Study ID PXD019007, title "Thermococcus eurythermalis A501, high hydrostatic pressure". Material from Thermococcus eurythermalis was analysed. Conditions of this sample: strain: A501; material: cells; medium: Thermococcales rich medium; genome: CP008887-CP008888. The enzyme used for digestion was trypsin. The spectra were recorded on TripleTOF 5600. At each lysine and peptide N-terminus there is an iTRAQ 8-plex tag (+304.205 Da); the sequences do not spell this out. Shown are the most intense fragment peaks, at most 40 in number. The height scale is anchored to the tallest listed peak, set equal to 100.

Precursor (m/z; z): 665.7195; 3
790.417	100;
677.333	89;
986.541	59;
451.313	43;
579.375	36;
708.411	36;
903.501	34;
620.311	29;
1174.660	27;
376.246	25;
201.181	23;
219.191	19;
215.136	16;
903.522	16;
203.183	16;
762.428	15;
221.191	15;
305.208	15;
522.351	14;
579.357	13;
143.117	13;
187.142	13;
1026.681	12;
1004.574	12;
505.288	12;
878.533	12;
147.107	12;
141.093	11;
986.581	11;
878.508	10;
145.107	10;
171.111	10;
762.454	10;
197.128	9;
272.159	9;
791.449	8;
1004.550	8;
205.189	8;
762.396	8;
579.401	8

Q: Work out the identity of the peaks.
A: 451.313 y1, 522.351 y2, 579.375 y3, 708.411 y4, 878.533 y6, 376.246 b1, 505.288 b2, 620.311 b3, 677.333 b4, 790.417 b5, 903.501 b6, 1004.550 b7, 1174.660 b9, 986.541 b7-H2O, 762.428 a5, 143.117 internal-GL-CO, 171.111 internal-GL, 187.142 internal-LT-CO, 197.128 internal-LT-H2O, 215.136 internal-LT, 272.159 internal-TLG, 305.208 whole tag

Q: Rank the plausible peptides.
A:
1) AEDGLLTLGIEGAK - very high

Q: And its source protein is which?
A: tRNA-guanine(15) transglycosylase (tgtA, A0A097QUU6), residues 480 to 493.

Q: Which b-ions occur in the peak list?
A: b1, b2, b3, b4, b5, b6, b7 and b9.

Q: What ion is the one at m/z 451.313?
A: You are looking at y1 at m/z 451.313, which corresponds to the last residue (K), charge 1+.

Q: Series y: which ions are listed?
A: y1, y2, y3, y4 and y6.